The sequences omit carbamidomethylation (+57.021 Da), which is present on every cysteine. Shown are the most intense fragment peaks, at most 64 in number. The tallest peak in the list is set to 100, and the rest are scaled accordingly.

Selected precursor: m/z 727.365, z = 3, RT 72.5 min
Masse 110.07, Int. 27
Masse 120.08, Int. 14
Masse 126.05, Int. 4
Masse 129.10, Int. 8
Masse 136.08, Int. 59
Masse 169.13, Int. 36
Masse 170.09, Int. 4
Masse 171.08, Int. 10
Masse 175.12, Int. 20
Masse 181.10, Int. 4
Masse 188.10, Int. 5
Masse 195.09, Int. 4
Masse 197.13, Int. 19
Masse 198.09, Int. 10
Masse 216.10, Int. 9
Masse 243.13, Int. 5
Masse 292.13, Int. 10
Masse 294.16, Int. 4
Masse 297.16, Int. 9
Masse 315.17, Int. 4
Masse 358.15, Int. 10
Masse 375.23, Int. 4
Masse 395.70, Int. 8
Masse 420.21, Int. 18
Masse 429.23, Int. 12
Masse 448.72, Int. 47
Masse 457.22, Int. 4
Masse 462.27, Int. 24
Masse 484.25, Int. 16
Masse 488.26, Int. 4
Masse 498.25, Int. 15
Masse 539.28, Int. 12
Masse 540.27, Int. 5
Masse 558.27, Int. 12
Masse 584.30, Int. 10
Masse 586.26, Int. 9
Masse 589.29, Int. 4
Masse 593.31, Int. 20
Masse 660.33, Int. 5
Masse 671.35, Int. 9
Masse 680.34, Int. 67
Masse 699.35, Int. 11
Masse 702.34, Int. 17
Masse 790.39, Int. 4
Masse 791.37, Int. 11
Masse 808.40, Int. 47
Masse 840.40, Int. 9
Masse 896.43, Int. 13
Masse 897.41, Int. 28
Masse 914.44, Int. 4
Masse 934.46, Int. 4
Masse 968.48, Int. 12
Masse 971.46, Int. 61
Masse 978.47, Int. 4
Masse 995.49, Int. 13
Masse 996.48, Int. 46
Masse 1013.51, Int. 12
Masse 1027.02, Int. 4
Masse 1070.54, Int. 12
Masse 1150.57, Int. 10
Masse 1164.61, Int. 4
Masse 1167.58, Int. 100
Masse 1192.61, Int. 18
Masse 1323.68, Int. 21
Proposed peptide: QSVLEYHGVPVYQSMSSLR [0.99]
Chemical formula: C96H150N26O30S; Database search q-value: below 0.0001; Protein's organism: Solanum lycopersicum; Residues the ladder does not order: Q1-S2, L4-H7, S17-L18
Assigned peaks:
Masse 110.07, Int. 27 = imm H
Masse 120.08, Int. 14 = ?
Masse 126.05, Int. 4 = ?
Masse 129.10, Int. 8 = ?
Masse 136.08, Int. 59 = imm Y
Masse 169.13, Int. 36 = internal-VP-CO
Masse 170.09, Int. 4 = ?
Masse 171.08, Int. 10 = ?
Masse 175.12, Int. 20 = y1
Masse 181.10, Int. 4 = ?
Masse 188.10, Int. 5 = a2
Masse 195.09, Int. 4 = internal-HG
Masse 197.13, Int. 19 = internal-VP
Masse 198.09, Int. 10 = b2-H2O
Masse 216.10, Int. 9 = b2
Masse 243.13, Int. 5 = internal-LE
Masse 292.13, Int. 10 = internal-YQ
Masse 294.16, Int. 4 = internal-HGV
Masse 297.16, Int. 9 = y5^2
Masse 315.17, Int. 4 = b3
Masse 358.15, Int. 10 = internal-YHG
Masse 375.23, Int. 4 = y3
Masse 395.70, Int. 8 = y7-H2O^2
Masse 420.21, Int. 18 = b7-H2O^2
Masse 429.23, Int. 12 = ?
Masse 448.72, Int. 47 = b8-H2O^2
Masse 457.22, Int. 4 = internal-YHGV
Masse 462.27, Int. 24 = y4
Masse 484.25, Int. 16 = ?
Masse 488.26, Int. 4 = ?
Masse 498.25, Int. 15 = b9-H2O^2
Masse 539.28, Int. 12 = b5-H2O
Masse 540.27, Int. 5 = b5-NH3
Masse 558.27, Int. 12 = ?
Masse 584.30, Int. 10 = y10^2
Masse 586.26, Int. 9 = ?
Masse 589.29, Int. 4 = ?
Masse 593.31, Int. 20 = y5
Masse 660.33, Int. 5 = ?
Masse 671.35, Int. 9 = ?
Masse 680.34, Int. 67 = y6
Masse 699.35, Int. 11 = ?
Masse 702.34, Int. 17 = b6-H2O
Masse 790.39, Int. 4 = y7-H2O
Masse 791.37, Int. 11 = y7-NH3
Masse 808.40, Int. 47 = y7
Masse 840.40, Int. 9 = ?
Masse 896.43, Int. 13 = b8-H2O
Masse 897.41, Int. 28 = b8-NH3
Masse 914.44, Int. 4 = b8
Masse 934.46, Int. 4 = ?
Masse 968.48, Int. 12 = ?
Masse 971.46, Int. 61 = y8
Masse 978.47, Int. 4 = ?
Masse 995.49, Int. 13 = b9-H2O
Masse 996.48, Int. 46 = b9-NH3
Masse 1013.51, Int. 12 = b9
Masse 1027.02, Int. 4 = ?
Masse 1070.54, Int. 12 = y9
Masse 1150.57, Int. 10 = y10-NH3
Masse 1164.61, Int. 4 = ?
Masse 1167.58, Int. 100 = y10
Masse 1192.61, Int. 18 = b11-NH3
Masse 1323.68, Int. 21 = y12

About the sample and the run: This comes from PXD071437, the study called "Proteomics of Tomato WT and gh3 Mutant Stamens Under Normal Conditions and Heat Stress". The material is from Solanum lycopersicum. The sample: strain: Micro-Tom; material: stamens from 10 mm floral buds. Proteolysis: trypsin. Note that the instrument was Q Exactive.